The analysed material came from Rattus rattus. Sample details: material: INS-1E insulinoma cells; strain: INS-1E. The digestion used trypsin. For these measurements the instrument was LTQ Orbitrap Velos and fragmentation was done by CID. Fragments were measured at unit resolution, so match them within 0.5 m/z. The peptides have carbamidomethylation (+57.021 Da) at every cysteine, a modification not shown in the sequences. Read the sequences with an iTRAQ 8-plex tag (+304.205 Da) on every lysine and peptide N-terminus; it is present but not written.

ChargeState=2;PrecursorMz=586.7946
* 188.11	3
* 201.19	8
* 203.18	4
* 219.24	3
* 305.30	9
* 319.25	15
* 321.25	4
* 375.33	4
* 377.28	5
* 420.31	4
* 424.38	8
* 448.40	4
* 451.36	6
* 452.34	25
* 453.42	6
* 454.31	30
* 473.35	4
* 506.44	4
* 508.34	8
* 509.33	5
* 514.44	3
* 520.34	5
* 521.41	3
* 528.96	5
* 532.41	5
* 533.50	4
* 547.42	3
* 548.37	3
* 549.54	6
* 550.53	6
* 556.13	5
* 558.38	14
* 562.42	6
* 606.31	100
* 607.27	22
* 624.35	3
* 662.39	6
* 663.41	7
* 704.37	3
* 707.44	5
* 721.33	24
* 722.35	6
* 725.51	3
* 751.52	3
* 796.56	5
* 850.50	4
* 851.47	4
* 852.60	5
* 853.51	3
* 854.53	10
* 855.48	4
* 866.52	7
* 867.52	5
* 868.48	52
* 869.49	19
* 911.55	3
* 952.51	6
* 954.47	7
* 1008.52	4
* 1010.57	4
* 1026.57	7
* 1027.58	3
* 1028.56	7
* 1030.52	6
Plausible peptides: {"FDGTEGSR": "very high, 99%"}
Modifications: only the fixed ones; Chemical formula: C42[13C]7H77N14[15N]O18; Calculated mass: 1171.5776 Da; Share of listed intensity explained: 41%; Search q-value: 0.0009; Observed mass: 1171.575 Da; Residues whose order the peaks leave open: S7-R8
Peak assignments: 319.25 -> y3, 424.38 -> a1, 452.34 -> b1, 453.42 -> b1 M+1, 606.31 -> y6, 607.27 -> y6 M+1, 624.35 -> b3, 704.37 -> y7-17, 707.44 -> b4-18, 721.33 -> y7, 722.35 -> y7 M+1, 725.51 -> b4, 854.53 -> b5, 855.48 -> b5 M+1, 911.55 -> b6